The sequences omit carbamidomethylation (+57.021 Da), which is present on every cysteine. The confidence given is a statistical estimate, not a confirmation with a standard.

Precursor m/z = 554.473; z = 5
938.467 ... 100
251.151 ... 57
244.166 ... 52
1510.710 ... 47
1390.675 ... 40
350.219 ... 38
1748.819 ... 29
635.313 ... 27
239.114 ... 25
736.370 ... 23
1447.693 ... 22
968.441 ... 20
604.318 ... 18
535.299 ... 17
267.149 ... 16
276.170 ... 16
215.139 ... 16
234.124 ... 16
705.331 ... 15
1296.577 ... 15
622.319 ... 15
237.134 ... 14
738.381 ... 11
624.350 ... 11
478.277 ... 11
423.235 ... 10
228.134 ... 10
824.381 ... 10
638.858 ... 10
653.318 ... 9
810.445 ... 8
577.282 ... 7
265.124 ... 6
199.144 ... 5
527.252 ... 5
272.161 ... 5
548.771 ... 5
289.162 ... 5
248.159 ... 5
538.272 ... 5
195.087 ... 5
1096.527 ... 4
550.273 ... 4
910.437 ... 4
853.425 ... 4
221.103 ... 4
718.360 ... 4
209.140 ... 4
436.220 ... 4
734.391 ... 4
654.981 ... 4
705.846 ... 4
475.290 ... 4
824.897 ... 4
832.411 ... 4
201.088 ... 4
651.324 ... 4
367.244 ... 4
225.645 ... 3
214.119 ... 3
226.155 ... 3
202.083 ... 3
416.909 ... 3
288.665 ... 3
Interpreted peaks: 202.08 [internal SN], 209.14 [internal HV-CO], 214.12 [internal NV], 215.14 [internal TI], 221.10 [internal TH-H2O], 228.13 [internal VQ], 237.13 [internal HV], 239.11 [internal TH], 251.15 [b2], 276.17 [y2], 350.22 [b3], 423.24 [y3], 478.28 [b4], 527.25 [y8++], 535.30 [b5], 604.32 [b6-H2O], 635.31 [y5-H2O], 653.32 [y5], 705.33 [y11++], 718.36 [b7-H2O], 736.37 [b7], 824.38 [y13++], 938.47 [y7], 1296.58 [y10], 1510.71 [y12], 1748.82 [y14]
Top hit: IHVQGSNANVTHTINEDERTEFTR, probability 99%
Theoretical neutral mass: 2767.3274 Da
Backbone bonds with an ion: 15 of 23
From protein: Fimbrin (BJF96_g999, A0A2J8DWM2)
Organism: Verticillium dahliae
Observed mass: 2767.329 Da
Residues whose order the peaks leave open: I1-H2, S6-N7, A8-V10, N15-E16, E18-R19, T20-E21, T23-R24

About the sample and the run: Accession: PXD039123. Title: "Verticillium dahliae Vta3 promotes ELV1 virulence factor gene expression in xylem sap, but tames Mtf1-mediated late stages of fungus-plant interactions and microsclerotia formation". Derived from Verticillium dahliae JR2. Sample details: strain: JR2; material: mycelium; medium: potato dextrose medium; time: 5 days growth; extract: GFP-Trap pull-down eluate. Digested with trypsin. Data acquired on Q Exactive HF. Processing: isotope clusters collapsed and converted to charge 1; other peaks left as measured.